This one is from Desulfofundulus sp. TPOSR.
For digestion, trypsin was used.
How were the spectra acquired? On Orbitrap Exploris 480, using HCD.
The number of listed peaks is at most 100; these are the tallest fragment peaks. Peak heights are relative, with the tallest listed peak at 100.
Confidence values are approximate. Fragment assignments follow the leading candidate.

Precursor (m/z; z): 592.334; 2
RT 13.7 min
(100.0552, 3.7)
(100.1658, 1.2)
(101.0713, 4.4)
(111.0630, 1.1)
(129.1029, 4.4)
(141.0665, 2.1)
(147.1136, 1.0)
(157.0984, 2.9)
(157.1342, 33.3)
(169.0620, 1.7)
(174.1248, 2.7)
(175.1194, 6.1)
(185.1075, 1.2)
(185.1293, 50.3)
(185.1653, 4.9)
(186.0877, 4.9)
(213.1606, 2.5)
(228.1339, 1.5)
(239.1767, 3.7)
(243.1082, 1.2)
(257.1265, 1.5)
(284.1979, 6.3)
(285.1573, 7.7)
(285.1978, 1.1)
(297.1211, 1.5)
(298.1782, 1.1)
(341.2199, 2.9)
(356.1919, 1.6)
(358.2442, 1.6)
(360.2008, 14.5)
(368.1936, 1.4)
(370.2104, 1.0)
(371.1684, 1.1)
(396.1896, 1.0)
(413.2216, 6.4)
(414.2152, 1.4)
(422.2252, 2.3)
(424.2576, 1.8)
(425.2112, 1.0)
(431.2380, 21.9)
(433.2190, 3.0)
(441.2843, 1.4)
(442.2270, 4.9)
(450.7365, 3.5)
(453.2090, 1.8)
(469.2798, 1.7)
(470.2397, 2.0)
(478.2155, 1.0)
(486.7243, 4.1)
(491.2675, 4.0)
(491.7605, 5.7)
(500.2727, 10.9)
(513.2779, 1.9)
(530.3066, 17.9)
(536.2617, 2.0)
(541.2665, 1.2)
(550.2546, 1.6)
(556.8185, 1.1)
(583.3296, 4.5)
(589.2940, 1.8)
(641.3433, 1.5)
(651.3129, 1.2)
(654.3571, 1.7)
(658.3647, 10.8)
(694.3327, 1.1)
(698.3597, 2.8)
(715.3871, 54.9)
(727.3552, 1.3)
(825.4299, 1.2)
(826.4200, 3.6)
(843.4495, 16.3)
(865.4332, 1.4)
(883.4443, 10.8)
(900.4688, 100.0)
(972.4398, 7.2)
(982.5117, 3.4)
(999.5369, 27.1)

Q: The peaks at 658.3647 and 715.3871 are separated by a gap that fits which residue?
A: Spacing 57.0224 -> glycine (G), residue mass 57.0215.

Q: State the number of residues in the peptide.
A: Its length is 12 residues.

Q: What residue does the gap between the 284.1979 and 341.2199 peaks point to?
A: The step is 57.0220; glycine (G) has residue mass 57.0215 and matches it.

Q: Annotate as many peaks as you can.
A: 101.0713 immonium Q, 129.1029 internal VG-CO, 157.0984 internal VG, 157.1342 a2, 175.1194 y1, 185.1293 b2, 185.1653 internal LV-CO, 186.0877 internal GQ, 213.1606 internal LV, 228.1339 internal QV, 243.1082 internal GQG, 257.1265 internal AGQ, 284.1979 b3, 285.1573 internal VGQ, 341.2199 b4, 356.1919 internal GQVA, 360.2008 y3, 371.1684 internal GQGQ, 414.2152 y4-NH3, 422.2252 y8++, 431.2380 y4, 441.2843 a5, 442.2270 y9-NH3++, 450.7365 y9++, 469.2798 b5, 491.7605 y10-NH3++, 500.2727 y10++, 513.2779 y5-NH3, 530.3066 y5, 556.8185 y11++, 583.3296 precursor-H2O++, 641.3433 y6-NH3, 654.3571 b7, 658.3647 y6, 698.3597 y7-NH3, 715.3871 y7, 826.4200 y8-NH3, 843.4495 y8, 883.4443 y9-NH3, 900.4688 y9, 982.5117 y10-NH3, 999.5369 y10

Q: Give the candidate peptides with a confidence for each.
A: ALVGQGQVAGQR, secure, 99%